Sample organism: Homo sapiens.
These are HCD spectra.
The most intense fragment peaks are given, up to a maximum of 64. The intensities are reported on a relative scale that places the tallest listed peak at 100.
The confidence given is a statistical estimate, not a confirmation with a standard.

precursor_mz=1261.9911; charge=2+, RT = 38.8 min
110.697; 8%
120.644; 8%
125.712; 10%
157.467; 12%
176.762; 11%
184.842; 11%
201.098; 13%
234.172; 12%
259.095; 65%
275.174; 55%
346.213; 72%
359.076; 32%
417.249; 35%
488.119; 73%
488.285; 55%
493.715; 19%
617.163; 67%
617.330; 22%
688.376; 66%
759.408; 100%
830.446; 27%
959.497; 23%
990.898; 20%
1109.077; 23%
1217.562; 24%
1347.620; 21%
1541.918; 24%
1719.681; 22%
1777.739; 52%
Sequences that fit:
  EDDEEEGEDEEEEEAAAEAAAGAK 0.90
Elemental formula: C98H147N25O53; Mass error: +4.0 ppm; Explained intensity: 55%; Observed mass: 2521.968 Da
Peak identities:
| m/z | ion |
|---|---|
| 259.095 | int(EE) |
| 275.174 | y3+ |
| 346.213 | y4+ |
| 417.249 | y5+ |
| 488.285 | y6+ |
| 617.330 | y7+ |
| 688.376 | y8+ |
| 759.408 | y9+ |
| 830.446 | y10+ |
| 959.497 | y11+ |
| 1217.562 | y13+ |